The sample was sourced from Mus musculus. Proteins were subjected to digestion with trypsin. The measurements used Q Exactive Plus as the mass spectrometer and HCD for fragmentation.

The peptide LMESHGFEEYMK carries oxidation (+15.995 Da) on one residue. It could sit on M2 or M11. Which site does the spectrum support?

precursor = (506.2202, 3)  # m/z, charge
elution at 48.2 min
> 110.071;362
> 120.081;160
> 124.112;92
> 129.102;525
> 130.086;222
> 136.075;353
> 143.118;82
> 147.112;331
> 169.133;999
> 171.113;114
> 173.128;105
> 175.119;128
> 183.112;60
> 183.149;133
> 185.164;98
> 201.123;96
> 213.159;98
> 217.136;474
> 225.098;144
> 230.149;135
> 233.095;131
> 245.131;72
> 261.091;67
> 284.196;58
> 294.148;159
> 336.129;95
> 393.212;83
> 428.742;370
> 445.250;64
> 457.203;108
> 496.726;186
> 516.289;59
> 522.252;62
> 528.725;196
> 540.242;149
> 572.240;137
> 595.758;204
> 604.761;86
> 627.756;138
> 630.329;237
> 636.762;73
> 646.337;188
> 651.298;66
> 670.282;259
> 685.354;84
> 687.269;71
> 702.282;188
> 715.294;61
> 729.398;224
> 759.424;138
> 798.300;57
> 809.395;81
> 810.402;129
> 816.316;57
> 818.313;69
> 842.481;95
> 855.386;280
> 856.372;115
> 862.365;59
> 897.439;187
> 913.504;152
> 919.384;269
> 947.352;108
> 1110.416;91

The ions y2 at 294.148, y8++ at 528.725 and y7 at 919.384 fit M11 and not M2. The modification is on M11: LMESHGFEEYM(ox)K.

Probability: 99%
Ion assignments: 129.10 -> y1-H2O, 217.14 -> a2, 110.07 -> immonium H, 136.08 -> immonium Y, 147.11 -> y1, 855.39 -> y7-CH4SO, 919.38 -> y7, 670.28 -> y11-CH4SO++, 130.09 -> y1-NH3, 528.73 -> y8++, 702.28 -> y11++, 496.73 -> y8-CH4SO++, 120.08 -> immonium F, 294.15 -> y2, 540.24 -> y9-CH4SO++, 627.76 -> y10-H2O++, 572.24 -> y9++, 230.15 -> y2-CH4SO, 604.76 -> y10-CH4SO++, 393.21 -> y3-CH4SO, 636.76 -> y10++, 245.13 -> b2, 651.30 -> y5-CH4SO, 522.25 -> y4-CH4SO, 715.29 -> y5, 862.37 -> y6